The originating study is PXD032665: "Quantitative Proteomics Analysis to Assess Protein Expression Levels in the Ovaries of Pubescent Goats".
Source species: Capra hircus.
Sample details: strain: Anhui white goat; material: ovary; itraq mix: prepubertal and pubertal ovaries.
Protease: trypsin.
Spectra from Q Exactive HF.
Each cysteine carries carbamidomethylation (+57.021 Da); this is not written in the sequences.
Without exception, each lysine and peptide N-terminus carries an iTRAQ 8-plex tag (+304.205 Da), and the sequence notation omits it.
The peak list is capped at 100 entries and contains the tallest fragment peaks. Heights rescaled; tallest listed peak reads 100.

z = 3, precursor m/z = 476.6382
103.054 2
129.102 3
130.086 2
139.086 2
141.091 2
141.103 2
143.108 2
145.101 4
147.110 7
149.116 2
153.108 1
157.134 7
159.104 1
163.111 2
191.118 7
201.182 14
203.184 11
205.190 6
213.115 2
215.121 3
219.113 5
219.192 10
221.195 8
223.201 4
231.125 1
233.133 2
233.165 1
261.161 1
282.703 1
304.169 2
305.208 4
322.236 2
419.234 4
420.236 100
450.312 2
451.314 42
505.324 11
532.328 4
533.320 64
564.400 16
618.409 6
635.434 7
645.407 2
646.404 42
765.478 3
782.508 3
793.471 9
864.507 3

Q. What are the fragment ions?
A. b1 = 420.24 | b2 = 533.32 | b3 = 646.40 | y1 = 451.31 | y2 = 564.40 | a2 = 505.32 | b4 = 793.47 | y3 = 635.43 | internal FA-28 = 191.12 | a3 = 618.41 | internal FA = 219.11 | intact tag = 305.21 | y4 = 782.51 | b5 = 864.51 | y4-17 = 765.48 | y2^2 = 282.70

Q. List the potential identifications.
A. {"DIIFAIK": "95%"}